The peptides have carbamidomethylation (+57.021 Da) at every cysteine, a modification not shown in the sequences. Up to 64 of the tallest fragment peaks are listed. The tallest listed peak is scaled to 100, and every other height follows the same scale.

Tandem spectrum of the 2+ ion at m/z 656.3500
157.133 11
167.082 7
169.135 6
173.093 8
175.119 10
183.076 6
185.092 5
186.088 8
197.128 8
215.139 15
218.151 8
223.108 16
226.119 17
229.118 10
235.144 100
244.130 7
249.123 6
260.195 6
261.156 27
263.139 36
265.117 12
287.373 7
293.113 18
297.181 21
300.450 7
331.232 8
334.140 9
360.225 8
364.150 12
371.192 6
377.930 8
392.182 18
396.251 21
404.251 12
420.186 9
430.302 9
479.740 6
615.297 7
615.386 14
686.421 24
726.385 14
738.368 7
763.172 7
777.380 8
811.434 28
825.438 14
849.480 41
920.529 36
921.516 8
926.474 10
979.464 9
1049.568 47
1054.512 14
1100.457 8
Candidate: VYEAYANAVLAK
Probability: 99%
Could also be: -
Molecular formula: C61H94N14O18 | Monoisotopic mass: 1310.6871 Da | Error: -1.2 ppm | Share of listed intensity explained: 50% | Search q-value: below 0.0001 | Organism: Aquifex aeolicus | Measured neutral mass: 1310.685 Da
Peak annotations:
157.133 11 none
167.082 7 none
169.135 6 none
173.093 8 none
175.119 10 none
183.076 6 none
185.092 5 none
186.088 8 AN internal
197.128 8 none
215.139 15 none
218.151 8 y2
223.108 16 none
226.119 17 none
229.118 10 none
235.144 100 a2
244.130 7 none
249.123 6 none
260.195 6 none
261.156 27 none
263.139 36 b2
265.117 12 YE-CO internal
287.373 7 none
293.113 18 YE internal
297.181 21 none
300.450 7 none
331.232 8 y3
334.140 9 none
360.225 8 none
364.150 12 YEA internal
371.192 6 none
377.930 8 none
392.182 18 b3
396.251 21 none
404.251 12 none
420.186 9 AYAN internal
430.302 9 y4
479.740 6 none
615.297 7 none
615.386 14 y6
686.421 24 y7
726.385 14 none
738.368 7 none
763.172 7 none
777.380 8 none
811.434 28 none
825.438 14 none
849.480 41 y8
920.529 36 y9
921.516 8 none
926.474 10 none
979.464 9 none
1049.568 47 y10
1054.512 14 none
1100.457 8 none

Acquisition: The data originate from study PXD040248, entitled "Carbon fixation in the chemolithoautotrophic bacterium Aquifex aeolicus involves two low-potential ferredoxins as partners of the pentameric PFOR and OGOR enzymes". The origin of the sample is Aquifex aeolicus. Recorded for this sample: strain: VF5; material: cells; medium: SME mineral medium with thiosulfate under H2/CO2; time: late exponential phase; extract: total protein extract (5% SDS), S-Trap digestion. Digest: trypsin. The instrument in this experiment was Q Exactive; ions were fragmented by HCD.